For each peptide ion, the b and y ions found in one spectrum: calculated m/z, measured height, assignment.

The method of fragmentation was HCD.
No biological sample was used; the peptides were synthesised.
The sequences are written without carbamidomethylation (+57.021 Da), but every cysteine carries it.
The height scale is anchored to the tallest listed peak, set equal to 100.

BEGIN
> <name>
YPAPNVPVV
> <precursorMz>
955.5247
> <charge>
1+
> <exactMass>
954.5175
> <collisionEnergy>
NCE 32
Peak m/z  rel. int. Ion
=============================
217.155   4         y2
261.123   23        b2
314.207   70        y3
332.160   23        b3
413.276   14        y4
429.213   12        b4
543.256   30        b5
624.372   28        y6
642.325   100       b6
695.409   4         y7
739.377   4         b7
792.461   5         y8
838.446   8         b8
END

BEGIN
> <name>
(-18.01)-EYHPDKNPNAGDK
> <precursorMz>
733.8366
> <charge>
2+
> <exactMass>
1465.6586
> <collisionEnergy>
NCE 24
Peak m/z  rel. int. Ion
=============================
147.113   8         y1
319.161   14        y3
390.198   6         y4
412.162   100       b3
528.259   13        y10++
574.760   3         b10++
596.789   23        y11++
601.294   23        y6
624.241   16        b5
660.784   45        b12++
715.337   15        y7
752.336   13        b6
843.432   14        y8
866.379   12        b7
958.459   4         y9
1055.512  88        y10
1077.475  7         b9
1148.512  7         b10
1320.560  9         b12
END

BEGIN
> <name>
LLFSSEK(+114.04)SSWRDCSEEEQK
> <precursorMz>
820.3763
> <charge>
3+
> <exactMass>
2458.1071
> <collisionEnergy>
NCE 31
Peak m/z  rel. int. Ion
=============================
147.113   8         y1
227.175   43        b2
275.171   9         y2
374.244   3         b3
404.214   4         y3
533.257   5         y4
727.304   6         y11++
749.331   3         y6
770.820   17        y12++
891.889   14        y13++
909.362   5         y7
956.411   13        y14++
999.927   38        y15++
1024.389  5         y8
1043.443  82        y16++
1116.977  100       y17++
1173.519  10        y18++
END

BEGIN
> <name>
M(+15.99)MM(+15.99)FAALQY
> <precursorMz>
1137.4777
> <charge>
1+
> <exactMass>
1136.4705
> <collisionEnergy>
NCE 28
Peak m/z  rel. int. Ion
=============================
279.083   28        b2
310.140   8         y2
423.224   3         y3
426.119   45        b3
573.187   46        b4
644.224   73        b5
715.261   100       b6
828.345   56        b7
859.402   5         y7
956.404   19        b8
END

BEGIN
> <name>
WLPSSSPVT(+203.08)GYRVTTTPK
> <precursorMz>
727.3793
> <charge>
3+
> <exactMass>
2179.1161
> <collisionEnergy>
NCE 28
Peak m/z  rel. int. Ion
=============================
244.166   26        y2
300.171   29        b2
345.213   1         y3
761.909   10        y12++
805.425   6         y13++
848.941   13        y14++
892.457   13        y15++
940.984   100       y16++
997.526   1         y17++
END

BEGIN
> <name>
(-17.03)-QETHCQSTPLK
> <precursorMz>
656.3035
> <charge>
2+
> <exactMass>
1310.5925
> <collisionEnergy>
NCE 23
Peak m/z  rel. int. Ion
=============================
147.113   42        y1
260.197   8         y2
342.130   2         b3
357.250   100       y3
458.297   18        y4
479.188   43        b4
485.742   48        y8++
536.266   49        y9++
545.329   21        y5
639.219   25        b5
673.388   22        y6
767.278   20        b6
833.419   50        y7
854.310   10        b7
955.357   40        b8
970.477   4         y8
1165.494  30        b10
END

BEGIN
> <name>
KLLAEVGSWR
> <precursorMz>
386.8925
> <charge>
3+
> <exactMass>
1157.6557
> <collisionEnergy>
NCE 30
Peak m/z  rel. int. Ion
=============================
175.119   19        y1
224.619   5         y3++
242.186   2         b2
355.270   8         b3
361.198   18        y2
426.307   19        b4
448.230   18        y3
505.252   100       y4
555.350   38        b5
604.320   15        y5
654.419   1         b6
END

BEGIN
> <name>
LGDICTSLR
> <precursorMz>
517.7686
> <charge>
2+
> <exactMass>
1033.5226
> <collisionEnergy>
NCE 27
Peak m/z  rel. int. Ion
=============================
171.113   16        b2
175.119   5         y1
286.140   58        b3
288.203   3         y2
318.660   5         y5++
375.202   4         y6++
375.235   8         y3
399.224   7         b4
432.716   3         y7++
461.227   2         y8++
476.283   30        y4
559.254   3         b5
636.313   100       y5
749.397   25        y6
864.424   29        y7
921.446   57        y8
END